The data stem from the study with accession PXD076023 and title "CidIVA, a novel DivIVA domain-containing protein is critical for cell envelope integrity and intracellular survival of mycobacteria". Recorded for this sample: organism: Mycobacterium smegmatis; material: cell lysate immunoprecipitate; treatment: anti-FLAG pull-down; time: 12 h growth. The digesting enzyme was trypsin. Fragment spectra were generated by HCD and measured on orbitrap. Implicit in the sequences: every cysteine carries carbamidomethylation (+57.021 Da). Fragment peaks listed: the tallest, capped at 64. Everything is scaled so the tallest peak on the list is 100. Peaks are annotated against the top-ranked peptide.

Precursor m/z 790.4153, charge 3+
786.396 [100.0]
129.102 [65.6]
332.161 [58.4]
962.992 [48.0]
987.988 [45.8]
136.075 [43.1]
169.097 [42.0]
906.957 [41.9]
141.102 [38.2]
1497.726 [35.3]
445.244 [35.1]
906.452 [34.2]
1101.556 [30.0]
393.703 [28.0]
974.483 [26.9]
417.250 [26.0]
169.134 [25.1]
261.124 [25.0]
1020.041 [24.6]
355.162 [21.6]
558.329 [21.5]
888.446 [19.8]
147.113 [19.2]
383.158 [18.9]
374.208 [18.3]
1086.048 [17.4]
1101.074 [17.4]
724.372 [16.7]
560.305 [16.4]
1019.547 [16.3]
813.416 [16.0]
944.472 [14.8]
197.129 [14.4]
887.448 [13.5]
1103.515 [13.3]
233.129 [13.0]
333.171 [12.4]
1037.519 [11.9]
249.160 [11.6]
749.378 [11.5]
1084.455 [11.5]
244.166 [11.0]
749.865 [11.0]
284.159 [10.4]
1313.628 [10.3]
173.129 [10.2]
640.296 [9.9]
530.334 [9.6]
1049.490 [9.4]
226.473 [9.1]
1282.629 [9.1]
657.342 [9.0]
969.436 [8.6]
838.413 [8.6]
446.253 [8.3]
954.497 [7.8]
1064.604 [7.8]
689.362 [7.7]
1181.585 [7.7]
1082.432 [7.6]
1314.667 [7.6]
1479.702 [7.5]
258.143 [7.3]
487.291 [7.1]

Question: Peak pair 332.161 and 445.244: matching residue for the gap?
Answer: The gap amounts to 113.083; the matching residue is leucine or isoleucine (L/I) at residue mass 113.084.

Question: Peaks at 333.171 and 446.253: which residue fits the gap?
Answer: Taking the difference yields 113.082, in agreement with leucine or isoleucine (L/I), residue mass 113.084.

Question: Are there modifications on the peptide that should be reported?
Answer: Nope.

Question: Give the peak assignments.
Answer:
mz,ion
129.10,y1-H2O
136.08,imm(Y)
141.10,a2
147.11,y1
169.10,b2
233.13,internal PY-CO
258.14,y2-H2O
261.12,internal PY
332.16,b3
333.17,y3
374.21,internal PYI
393.70,y8^2
417.25,a4
445.24,b4
446.25,y4
487.29,internal PYIL
530.33,a5
558.33,b5
560.31,y6
657.34,y13^2
689.36,b13-H2O^2
749.38,y15^2
786.40,y8
813.42,y16^2
887.45,y9
906.45,y18^2
906.96,y18^2 M+1
954.50,y19-NH3^2
962.99,y19^2
974.48,y10
1019.55,y20^2
1020.04,y20^2 M+1
1101.07,y21^2
1103.52,y11
1497.73,y15

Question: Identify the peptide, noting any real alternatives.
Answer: APYILGEKPSPLESTPEGGLGEK
How sure: confident

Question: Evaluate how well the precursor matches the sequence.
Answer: Calculated m/z: 790.4127; error: +3.3 ppm.